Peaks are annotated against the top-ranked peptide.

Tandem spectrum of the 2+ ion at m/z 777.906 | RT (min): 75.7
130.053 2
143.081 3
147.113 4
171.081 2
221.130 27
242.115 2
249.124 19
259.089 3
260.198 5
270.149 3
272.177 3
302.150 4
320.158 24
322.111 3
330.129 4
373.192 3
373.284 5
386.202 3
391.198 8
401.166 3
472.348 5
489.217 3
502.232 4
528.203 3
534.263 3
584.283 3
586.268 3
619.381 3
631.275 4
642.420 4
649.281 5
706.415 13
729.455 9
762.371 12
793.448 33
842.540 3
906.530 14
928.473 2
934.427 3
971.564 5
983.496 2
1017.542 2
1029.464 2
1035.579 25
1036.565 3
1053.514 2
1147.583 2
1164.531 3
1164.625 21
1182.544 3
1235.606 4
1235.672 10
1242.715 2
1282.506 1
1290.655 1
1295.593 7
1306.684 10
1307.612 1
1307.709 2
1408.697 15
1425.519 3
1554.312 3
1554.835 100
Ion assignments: 147.113 y1, 260.198 y2, 373.284 y3, 472.348 y4, 619.381 y5, 706.415 y6, 793.448 y7, 906.530 y8, 1035.579 y9, 1164.625 y10, 1235.672 y11, 1306.684 y12, 249.124 b2, 320.158 b3, 391.198 b4, 649.281 b6, 762.371 b7, 1182.544 b11, 1295.593 b12, 1408.697 b13, 642.420 y6-64, 729.455 y7-64, 842.540 y8-64, 1147.583 y10-17, 302.150 b3-18, 373.192 b4-18, 502.232 b5-18, 631.275 b6-18, 1164.531 b11-18, 221.130 a2, 143.081 int(AA), 330.129 int(AEE), 401.166 int(AAEE)
Putative IDs:
1. TFAAEEISSM(ox)VLIK	almost certain, 99%
PTMs: oxidation on M10; Matched intensity: 64%; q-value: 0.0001; Observed mass: 1553.797 Da

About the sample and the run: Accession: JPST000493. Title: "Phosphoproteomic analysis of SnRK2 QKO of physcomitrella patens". The sample: organism: Physcomitrella patens. Proteins were subjected to digestion with trypsin. The instrument used was TripleTOF 5600.